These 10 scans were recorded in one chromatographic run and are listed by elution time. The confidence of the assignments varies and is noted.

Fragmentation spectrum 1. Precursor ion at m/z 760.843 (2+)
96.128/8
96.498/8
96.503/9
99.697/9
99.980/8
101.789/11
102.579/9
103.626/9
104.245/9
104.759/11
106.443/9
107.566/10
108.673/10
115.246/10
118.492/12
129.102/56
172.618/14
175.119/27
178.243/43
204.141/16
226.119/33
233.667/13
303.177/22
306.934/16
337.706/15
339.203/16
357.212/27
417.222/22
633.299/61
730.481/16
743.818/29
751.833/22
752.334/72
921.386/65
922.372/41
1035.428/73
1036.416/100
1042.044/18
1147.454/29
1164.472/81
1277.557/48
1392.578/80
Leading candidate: KDLQN[Deamidated]C[Carbamidomethyl]QSENQR
Certainty: 50%
Alternative assignments: KDLQNC[Carbamidomethyl]Q[Deamidated]SENQR (prob. 35%); KDLQ[Deamidated]NC[Carbamidomethyl]QSENQR (prob. 10%)
Marked peaks (best match): y1 (175.119) | b2-H2O (226.119) | y2 (303.177) | b3-H2O (339.203) | b3 (357.212) | y3 (417.222) | y5 (633.299) | prec-H2O^2+ (751.833) | prec-NH3^2+ (752.334) | y7 (921.386) | y8 (1036.416) | y9-NH3 (1147.454) | y9 (1164.472) | y10 (1277.557) | y11 (1392.578)

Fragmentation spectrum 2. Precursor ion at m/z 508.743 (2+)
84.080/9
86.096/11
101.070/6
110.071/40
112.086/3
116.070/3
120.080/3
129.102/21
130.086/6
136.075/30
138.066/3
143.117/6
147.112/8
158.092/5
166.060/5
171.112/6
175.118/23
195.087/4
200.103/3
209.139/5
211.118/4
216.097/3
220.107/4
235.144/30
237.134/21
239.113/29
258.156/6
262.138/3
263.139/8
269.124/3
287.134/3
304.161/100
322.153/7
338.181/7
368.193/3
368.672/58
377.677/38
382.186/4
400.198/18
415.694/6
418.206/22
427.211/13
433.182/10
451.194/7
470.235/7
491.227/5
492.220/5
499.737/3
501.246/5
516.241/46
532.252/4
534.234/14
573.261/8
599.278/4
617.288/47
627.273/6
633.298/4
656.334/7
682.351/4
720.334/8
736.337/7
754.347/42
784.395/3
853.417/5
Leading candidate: unidentified

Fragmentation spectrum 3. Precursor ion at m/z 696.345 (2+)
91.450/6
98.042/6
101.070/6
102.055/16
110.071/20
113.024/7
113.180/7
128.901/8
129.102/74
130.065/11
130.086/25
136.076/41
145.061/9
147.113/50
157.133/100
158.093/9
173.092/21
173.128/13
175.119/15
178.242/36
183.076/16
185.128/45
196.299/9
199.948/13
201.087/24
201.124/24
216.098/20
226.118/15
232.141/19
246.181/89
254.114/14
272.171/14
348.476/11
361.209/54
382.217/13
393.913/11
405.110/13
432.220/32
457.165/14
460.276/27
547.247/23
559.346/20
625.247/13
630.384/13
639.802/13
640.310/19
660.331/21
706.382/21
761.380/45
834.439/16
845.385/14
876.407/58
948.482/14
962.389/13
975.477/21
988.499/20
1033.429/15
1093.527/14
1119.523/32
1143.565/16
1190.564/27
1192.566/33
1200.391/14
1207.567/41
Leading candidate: LAN[Deamidated]GSNQM[Oxidation]VVDVK
Certainty: 90%
Marked peaks: imm(Q) (101.070) | y1-H2O (129.102) | y1-NH3 (130.086) | y1 (147.113) | a2 (157.133) | b2 (185.128) | y2 (246.181) | y3 (361.209) | y4 (460.276) | y5 (559.346) | y12^2+ (639.802) | y6 (706.382) | y7 (834.439) | y8 (948.482) | y11-CH4SO (1143.565) | y11 (1207.567)

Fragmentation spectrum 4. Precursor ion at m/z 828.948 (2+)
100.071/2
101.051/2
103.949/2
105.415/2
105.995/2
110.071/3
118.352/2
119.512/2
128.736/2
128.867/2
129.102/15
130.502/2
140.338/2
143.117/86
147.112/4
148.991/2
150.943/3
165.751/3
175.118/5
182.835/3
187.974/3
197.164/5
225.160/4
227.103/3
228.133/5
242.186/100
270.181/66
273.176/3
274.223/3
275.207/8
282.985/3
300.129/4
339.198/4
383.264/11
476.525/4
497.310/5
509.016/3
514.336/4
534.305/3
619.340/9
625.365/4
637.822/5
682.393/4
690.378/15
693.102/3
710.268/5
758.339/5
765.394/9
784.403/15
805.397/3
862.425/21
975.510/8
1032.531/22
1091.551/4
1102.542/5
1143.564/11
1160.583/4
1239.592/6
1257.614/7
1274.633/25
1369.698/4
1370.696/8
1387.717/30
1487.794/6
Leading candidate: [Carbamidomethyl]-IVINQGLGDATQDKK
Certainty: 70%
Marked peaks: y1-H2O (129.102) | a1 (143.117) | y1 (147.112) | internal IN (228.133) | a2 (242.186) | b2 (270.181) | y2 (275.207) | internal NQG (300.129) | b3 (383.264) | b4 (497.310) | y5 (619.340) | b5 (625.365) | y12^2+ (637.822) | b6 (682.393) | y6 (690.378) | y7 (805.397) | y8 (862.425) | y9 (975.510) | y10 (1032.531) | y11-NH3 (1143.564) | y11 (1160.583) | y12-NH3 (1257.614) | y12 (1274.633) | y13-H2O (1369.698) | y13-NH3 (1370.696) | y13 (1387.717)

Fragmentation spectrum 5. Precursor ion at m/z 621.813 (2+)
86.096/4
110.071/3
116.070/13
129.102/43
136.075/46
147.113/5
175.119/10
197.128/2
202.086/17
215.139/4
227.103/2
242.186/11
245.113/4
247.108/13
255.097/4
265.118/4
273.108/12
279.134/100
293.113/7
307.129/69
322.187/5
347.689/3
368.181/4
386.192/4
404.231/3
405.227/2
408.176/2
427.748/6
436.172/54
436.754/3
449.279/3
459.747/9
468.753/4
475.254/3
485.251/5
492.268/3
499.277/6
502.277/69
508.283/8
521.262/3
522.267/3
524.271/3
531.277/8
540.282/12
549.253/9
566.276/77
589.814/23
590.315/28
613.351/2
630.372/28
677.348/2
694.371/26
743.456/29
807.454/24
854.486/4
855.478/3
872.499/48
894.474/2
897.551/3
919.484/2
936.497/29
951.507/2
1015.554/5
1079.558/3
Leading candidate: YE[Methyl]ELKPM[Oxidation]FR
Certainty: 90%
Marked peaks: imm(L/I) (86.096) | imm(Y) (136.075) | y1 (175.119) | internal LK (242.186) | internal E[Methyl]E-CO (245.113) | internal E[Methyl]E-H2O (255.097) | internal E[Methyl]E (273.108) | a2 (279.134) | b2 (307.129) | y2 (322.187) | y5^2+ (347.689) | internal E[Methyl]EL-H2O (368.181) | internal E[Methyl]EL (386.192) | y6^2+ (404.231) | y3-CH4SO (405.227) | a3 (408.176) | b3 (436.172) | y7-CH4SO^2+ (436.754) | y7-H2O^2+ (459.747) | y7^2+ (468.753) | y4-CH4SO (502.277) | y8-CH4SO^2+ (508.283) | a4 (521.262) | y8-H2O^2+ (531.277) | y8^2+ (540.282) | b4 (549.253) | y4 (566.276) | prec-CH4SO^2+ (589.814) | prec-CH4SO^2+ isotope (590.315) | y5-CH4SO (630.372) | b5 (677.348) | y5 (694.371) | y6-CH4SO (743.456) | y6 (807.454) | y7-CH4SO (872.499) | y7 (936.497) | y8-CH4SO (1015.554) | y8 (1079.558)

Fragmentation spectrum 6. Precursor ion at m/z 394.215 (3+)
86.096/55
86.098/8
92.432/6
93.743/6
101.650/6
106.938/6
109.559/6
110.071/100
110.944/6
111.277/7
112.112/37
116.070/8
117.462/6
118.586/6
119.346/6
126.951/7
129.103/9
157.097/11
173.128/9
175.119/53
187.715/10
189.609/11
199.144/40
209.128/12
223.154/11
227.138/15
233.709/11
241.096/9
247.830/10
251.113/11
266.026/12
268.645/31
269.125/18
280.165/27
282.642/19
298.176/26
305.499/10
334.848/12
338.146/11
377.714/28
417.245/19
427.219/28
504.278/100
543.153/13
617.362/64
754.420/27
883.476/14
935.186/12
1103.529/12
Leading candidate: [Delta:H(2)C(2)]-ISAEHLSIER
Certainty: 85%
Marked peaks: imm(L/I) (86.096) | imm(H) (110.071) | a1 (112.112) | y1 (175.119) | a2 (199.144) | y3^2+ (209.128) | b2 (227.138) | b3-H2O (280.165) | b5^2+ (282.642) | b3 (298.176) | internal AEH (338.146) | y6^2+ (377.714) | y3 (417.245) | b4 (427.219) | y4 (504.278) | y5 (617.362) | y6 (754.420)

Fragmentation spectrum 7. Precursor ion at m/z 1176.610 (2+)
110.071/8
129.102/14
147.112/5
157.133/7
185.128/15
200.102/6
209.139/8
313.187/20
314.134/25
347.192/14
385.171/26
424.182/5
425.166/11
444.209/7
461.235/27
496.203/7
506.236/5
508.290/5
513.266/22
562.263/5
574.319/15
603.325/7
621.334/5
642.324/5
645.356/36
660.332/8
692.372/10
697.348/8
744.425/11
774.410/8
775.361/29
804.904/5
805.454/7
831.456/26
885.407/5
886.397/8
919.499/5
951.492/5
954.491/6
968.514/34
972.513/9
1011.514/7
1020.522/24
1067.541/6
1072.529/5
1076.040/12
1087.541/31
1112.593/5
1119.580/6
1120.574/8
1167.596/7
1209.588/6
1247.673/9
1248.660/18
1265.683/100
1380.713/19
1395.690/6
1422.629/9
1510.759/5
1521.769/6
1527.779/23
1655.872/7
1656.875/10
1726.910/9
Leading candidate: IAQPTDAKFDPSIHSVALNGE[Methyl]K
Certainty: 90%
Marked peaks: imm(H) (110.071) | y1-H2O (129.102) | y1 (147.112) | a2 (157.133) | b2 (185.128) | internal AQ (200.102) | b3 (313.187) | internal PTD (314.134) | y3 (347.192) | internal PTDA (385.171) | y4-NH3 (444.209) | y4 (461.235) | internal PTDAK (513.266) | y5 (574.319) | internal PSIHSV (621.334) | y6 (645.356) | internal PTDAKF (660.332) | b7 (697.348) | y7 (744.425) | b15^2+ (804.904) | y8 (831.456) | y9-NH3 (951.492) | y9 (968.514) | b9 (972.513) | y19-H2O^2+ (1011.514) | y19^2+ (1020.522) | y20-NH3^2+ (1076.040) | b10 (1087.541) | y12-H2O (1247.673) | y12-NH3 (1248.660) | y12 (1265.683) | y13 (1380.713) | y14-NH3 (1510.759) | b14 (1521.769) | y14 (1527.779) | y15 (1655.872) | y15 isotope (1656.875) | y16 (1726.910)

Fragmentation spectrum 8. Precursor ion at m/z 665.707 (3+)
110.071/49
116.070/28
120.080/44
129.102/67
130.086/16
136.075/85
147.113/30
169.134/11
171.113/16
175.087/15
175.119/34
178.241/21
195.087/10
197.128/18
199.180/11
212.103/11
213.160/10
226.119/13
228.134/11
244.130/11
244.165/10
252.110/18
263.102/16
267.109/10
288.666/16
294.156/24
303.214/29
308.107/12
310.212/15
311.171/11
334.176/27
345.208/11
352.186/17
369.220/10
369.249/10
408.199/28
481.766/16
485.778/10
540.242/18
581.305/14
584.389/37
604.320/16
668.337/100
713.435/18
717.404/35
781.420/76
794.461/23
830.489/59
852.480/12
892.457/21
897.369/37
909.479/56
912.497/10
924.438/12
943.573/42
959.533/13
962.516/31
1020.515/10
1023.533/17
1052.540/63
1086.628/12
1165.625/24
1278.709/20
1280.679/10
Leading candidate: VGHNPVLLLE[Methyl]QLSYDRK
Certainty: 90%
Marked peaks: imm(H) (110.071) | a2 (129.102) | y1-NH3 (130.086) | imm(Y) (136.075) | y1 (147.113) | internal PV-CO (169.134) | internal GH (195.087) | internal PV (197.128) | internal NP (212.103) | internal VL (213.160) | internal HN (252.110) | b3 (294.156) | y2 (303.214) | internal PVL (310.212) | internal NPV (311.171) | b4 (408.199) | y4 (581.305) | b6 (604.320) | y5 (668.337) | b7 (717.404) | y6 (781.420) | y13^2+ (794.461) | b8 (830.489) | y7-NH3 (892.457) | y7 (909.479) | b9 (943.573) | y8 (1052.540) | b10 (1086.628) | y9 (1165.625) | y10 (1278.709)

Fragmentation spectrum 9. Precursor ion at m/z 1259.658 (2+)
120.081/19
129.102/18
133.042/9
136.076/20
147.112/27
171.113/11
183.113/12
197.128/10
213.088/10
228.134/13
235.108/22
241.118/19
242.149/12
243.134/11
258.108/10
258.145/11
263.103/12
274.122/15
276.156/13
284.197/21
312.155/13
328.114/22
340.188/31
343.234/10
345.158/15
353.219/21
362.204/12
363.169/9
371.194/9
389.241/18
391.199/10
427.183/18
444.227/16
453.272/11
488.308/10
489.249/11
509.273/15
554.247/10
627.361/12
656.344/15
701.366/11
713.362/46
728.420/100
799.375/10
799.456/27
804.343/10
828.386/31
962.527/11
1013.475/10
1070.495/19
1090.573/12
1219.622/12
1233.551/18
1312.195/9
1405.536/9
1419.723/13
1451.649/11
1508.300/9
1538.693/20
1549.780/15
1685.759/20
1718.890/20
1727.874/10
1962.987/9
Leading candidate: VALC[Carbamidomethyl]LSGVGIESLEQYAPE[Methyl]VIEK
Certainty: 90%
Marked peaks: y1-H2O (129.102) | imm(C(cam)) (133.042) | imm(Y) (136.076) | y1 (147.112) | b2 (171.113) | y2-H2O (258.145) | y2 (276.156) | b3 (284.197) | internal APE[Methyl] (312.155) | internal PE[Methyl]V (340.188) | internal ALC[Carbamidomethyl] (345.158) | internal QYA (363.169) | internal LEQ (371.194) | y3 (389.241) | b4 (444.227) | internal PE[Methyl]VI (453.272) | y4 (488.308) | b7 (701.366) | y6 (728.420) | y7 (799.456) | y8 (962.527) | y9 (1090.573) | y10 (1219.622) | y15 (1718.890)

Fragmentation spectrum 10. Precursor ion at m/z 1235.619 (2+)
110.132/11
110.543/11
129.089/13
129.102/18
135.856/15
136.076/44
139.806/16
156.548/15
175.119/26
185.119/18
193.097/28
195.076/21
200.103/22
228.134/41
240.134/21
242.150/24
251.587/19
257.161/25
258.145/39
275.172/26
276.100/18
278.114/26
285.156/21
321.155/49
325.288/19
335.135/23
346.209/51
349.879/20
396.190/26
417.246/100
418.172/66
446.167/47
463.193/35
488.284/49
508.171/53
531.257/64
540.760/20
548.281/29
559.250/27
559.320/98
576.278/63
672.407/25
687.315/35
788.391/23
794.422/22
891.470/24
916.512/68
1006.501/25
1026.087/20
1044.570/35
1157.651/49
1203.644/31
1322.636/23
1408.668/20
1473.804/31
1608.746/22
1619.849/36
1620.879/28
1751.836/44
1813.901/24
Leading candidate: AGGYNIQM[Oxidation]FSDILQTE[Methyl]IAAAAQK
Certainty: 90%
Marked peaks: y1-H2O (129.102) | imm(Y) (136.076) | internal AQ (200.103) | internal NI (228.134) | internal IQ (242.150) | y2-H2O (257.161) | y2-NH3 (258.145) | y2 (275.172) | internal QM[Oxidation] (276.100) | internal YN (278.114) | internal AAAA (285.156) | internal GYN (335.135) | y3 (346.209) | y4 (417.246) | b5-NH3 (446.167) | b5 (463.193) | y5 (488.284) | a6 (548.281) | b6-NH3 (559.250) | y6 (559.320) | b6 (576.278) | y7 (672.407) | b7-NH3 (687.315) | y9 (916.512) | y10 (1044.570) | y11 (1157.651) | b13-H2O (1408.668)

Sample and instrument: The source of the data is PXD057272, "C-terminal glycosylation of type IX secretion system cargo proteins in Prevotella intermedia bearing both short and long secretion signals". Sample source (organism): Prevotella intermedia ATCC 25611 = DSM 20706. Anaerobic culture 24 h; membrane, vesicle and culture fluid fractions; partial TFMS deglycosylation; SDS-PAGE into 12 gel segments, in-gel trypsin digestion; nanoLC-MS/MS on Orbitrap Fusion Lumos with FAIMS (-25/-45 V), HCD and targeted CID. The sample: strain: ATCC 25611; medium: brain-heart infusion and tryptic soy broth with hemin, vitamin K and cysteine; time: 24 h growth. The peptides result from digestion with trypsin. MS used: Orbitrap Fusion Lumos.